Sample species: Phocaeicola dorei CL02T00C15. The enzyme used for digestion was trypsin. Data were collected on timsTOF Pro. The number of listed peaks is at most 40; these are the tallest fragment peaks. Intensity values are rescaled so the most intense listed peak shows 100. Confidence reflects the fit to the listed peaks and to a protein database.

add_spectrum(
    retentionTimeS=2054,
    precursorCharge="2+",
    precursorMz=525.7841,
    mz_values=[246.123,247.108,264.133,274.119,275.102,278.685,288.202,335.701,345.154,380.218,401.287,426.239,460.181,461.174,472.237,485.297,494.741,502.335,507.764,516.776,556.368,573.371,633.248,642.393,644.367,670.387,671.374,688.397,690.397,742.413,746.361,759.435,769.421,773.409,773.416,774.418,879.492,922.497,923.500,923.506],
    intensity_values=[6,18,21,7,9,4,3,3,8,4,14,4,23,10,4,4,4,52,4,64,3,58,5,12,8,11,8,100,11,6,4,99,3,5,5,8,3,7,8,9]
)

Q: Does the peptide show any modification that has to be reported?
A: Yes: deamidation on N4.

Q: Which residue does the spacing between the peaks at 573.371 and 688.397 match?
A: They sit 115.026 apart, and that matches asparagine (N) with deamidation (residue mass 115.027).

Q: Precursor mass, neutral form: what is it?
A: 1049.554 Da [(m/z − 1.00728) × 2].

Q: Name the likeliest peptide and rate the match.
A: QYAN[Deamidated]ATLLR
ID confidence: almost certain

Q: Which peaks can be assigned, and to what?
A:
m/z 264.13: a2
m/z 274.12: b2-18
m/z 275.10: b2-17
m/z 288.20: y2
m/z 335.70: y6-18^2
m/z 345.15: b3-18
m/z 380.22: y7^2
m/z 401.29: y3
m/z 460.18: b4-18
m/z 502.34: y4
m/z 516.78: p-18^2
m/z 573.37: y5
m/z 633.25: b6-17
m/z 670.39: y6-18
m/z 671.37: y6-17
m/z 688.40: y6
m/z 742.41: y7-17
m/z 759.44: y7
m/z 922.50: y8

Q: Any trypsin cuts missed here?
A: No missed sites.

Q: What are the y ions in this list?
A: y2, y3, y4, y5, y6, y7 and y8.

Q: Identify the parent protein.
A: Class II fructose-1,6-bisphosphate aldolase (FSA04_17950, A0A5C6L0U4), residues 61 to 69; the same sequence is also encoded elsewhere (other genes: 2).